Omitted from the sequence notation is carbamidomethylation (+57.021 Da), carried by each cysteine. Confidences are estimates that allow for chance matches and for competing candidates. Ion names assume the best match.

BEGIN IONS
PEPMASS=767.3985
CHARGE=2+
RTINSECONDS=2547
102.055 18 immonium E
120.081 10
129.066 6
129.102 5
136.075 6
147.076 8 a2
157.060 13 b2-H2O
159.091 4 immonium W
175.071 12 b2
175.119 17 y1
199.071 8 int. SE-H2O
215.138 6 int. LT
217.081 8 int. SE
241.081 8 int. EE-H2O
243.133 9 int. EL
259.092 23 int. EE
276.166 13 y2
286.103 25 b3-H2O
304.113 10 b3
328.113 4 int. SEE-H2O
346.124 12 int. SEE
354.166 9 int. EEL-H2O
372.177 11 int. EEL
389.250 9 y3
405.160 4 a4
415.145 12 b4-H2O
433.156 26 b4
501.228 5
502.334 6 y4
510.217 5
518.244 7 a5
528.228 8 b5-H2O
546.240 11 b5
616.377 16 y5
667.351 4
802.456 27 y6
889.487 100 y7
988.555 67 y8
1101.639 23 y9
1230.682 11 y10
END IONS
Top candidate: SSEELVSWNLLTR
ID confidence: very high
Modified residues: none | Elemental formula: C67H108N18O23 | Precursor mass error: -0.7 ppm | Explained intensity: 93% | Bond coverage: 11 of 12 | Protein's organism: Homo sapiens | Order taken from the database: none

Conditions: Organism: Homo sapiens. MS/MS fragmentation: HCD.